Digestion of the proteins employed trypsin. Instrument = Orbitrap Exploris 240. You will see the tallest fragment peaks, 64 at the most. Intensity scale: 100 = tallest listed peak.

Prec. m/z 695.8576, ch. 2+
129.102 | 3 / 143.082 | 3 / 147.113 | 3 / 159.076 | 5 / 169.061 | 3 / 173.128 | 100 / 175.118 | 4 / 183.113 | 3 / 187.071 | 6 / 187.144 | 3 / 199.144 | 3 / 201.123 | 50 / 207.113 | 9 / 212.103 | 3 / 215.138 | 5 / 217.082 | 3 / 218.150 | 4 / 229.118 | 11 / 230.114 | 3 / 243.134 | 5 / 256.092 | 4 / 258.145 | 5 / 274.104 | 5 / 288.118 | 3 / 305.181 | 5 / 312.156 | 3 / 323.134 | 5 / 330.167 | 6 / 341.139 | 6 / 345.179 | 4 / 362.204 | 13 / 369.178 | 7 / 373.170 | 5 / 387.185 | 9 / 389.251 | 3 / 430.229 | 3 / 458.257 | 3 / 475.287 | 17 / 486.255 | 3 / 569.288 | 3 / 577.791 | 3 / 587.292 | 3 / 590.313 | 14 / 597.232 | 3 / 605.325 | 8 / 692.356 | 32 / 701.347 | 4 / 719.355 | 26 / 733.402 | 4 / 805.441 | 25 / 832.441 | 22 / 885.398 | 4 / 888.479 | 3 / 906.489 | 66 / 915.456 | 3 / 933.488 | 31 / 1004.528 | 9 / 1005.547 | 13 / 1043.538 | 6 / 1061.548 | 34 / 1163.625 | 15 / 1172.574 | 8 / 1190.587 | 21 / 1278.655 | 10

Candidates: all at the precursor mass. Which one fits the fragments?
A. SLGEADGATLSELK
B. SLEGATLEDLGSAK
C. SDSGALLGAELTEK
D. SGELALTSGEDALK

The answer is SLEGATLEDLGSAK, option B. Matched b and y ions by option: 8 for A, 15 for B, 2 for C and 6 for D.

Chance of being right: 99%
Assigned peaks:
129.10 → y(1)-H2O
147.11 → y(1)
159.08 → internal-SA
169.06 → internal-EG-H2O
173.13 → a(2)
183.11 → b(2)-H2O
187.07 → internal-EG
187.14 → internal-TL-CO
201.12 → b(2)
212.10 → internal-GAT-H2O
215.14 → internal-TL
218.15 → y(2)
230.11 → internal-GAT
243.13 → internal-LE
258.15 → internal-LGS
305.18 → y(3)
312.16 → b(3)-H2O
330.17 → b(3)
345.18 → y(4)-NH3
362.20 → y(4)
369.18 → b(4)-H2O
373.17 → internal-DLGS
387.19 → b(4)
458.26 → y(5)-NH3
475.29 → y(5)
587.29 → y(12)-NH3 2+
590.31 → y(6)
701.35 → y(7)-H2O
719.36 → y(7)
832.44 → y(8)
933.49 → y(9)
1004.53 → y(10)
1043.54 → y(11)-H2O
1061.55 → y(11)
1172.57 → y(12)-H2O
1190.59 → y(12)
Probable co-eluting peptide: IDTGVTLSSEITR (2+), giving y(1) 175.12, b(2) 229.12, y(3) 389.25, b(5) 486.26, y(5) 605.33, y(6) 692.36, y(7) 805.44, y(8) 906.49, y(11) 1163.63, y(12) 1278.66